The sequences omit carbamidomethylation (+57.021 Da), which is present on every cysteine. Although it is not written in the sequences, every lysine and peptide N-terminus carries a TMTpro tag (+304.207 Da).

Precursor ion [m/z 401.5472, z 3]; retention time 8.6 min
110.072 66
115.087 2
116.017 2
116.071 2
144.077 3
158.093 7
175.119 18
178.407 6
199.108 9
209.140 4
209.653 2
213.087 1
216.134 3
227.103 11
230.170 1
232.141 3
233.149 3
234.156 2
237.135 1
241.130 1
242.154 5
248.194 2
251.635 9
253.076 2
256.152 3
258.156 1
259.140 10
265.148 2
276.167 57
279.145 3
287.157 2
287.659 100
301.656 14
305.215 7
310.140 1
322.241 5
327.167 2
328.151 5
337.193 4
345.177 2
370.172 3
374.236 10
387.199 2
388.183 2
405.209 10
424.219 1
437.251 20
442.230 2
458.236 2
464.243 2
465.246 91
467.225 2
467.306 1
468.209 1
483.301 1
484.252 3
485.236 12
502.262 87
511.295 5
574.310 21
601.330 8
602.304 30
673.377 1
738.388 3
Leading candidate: CHVPETR - 99%
PTMs: only the fixed ones
Chemical formula: C44[13C]7H84N14[15N]2O15S
Theoretical neutral mass: 1201.6198 Da
Share of listed intensity explained: 73%
Bond coverage: 6 of 6
Species: Homo sapiens
Observed mass: 1201.620 Da
Stretches of unproven order: none
Peak annotations: imm H (110.072), y1-NH3 (158.093), y1 (175.119), internal PE-CO (199.108), internal HV-CO (209.140), internal PE (227.103), internal HV (237.135), y4^2+ (251.635), y2-H2O (258.156), y2-NH3 (259.140), y2 (276.167), b2^2+ (301.656), intact tag (305.215), internal PET-H2O (310.140), internal PET (328.151), y3-H2O (387.199), y3-NH3 (388.183), y3 (405.209), a1 (437.251), b5^2+ (464.243), b1 (465.246), y4-H2O (484.252), y4-NH3 (485.236), y4 (502.262), a2 (574.310), y5 (601.330), b2 (602.304), a3 (673.377), y6 (738.388)

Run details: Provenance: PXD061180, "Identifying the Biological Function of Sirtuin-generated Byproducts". Species: Homo sapiens. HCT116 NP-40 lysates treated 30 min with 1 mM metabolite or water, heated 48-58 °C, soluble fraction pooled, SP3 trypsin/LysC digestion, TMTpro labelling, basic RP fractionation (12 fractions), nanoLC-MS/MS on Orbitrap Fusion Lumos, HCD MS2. Conditions of this sample: strain: HCT116; material: cell lysate; extract: soluble fraction after 48-58 °C heat gradient; multiplexed treatments: water control, O-acetyl-ADP-ribose, ADP-ribose, nicotinamide, NAD, AMP (1 mM each). Protein cleavage by trypsin. Acquired on Orbitrap Fusion Lumos with HCD.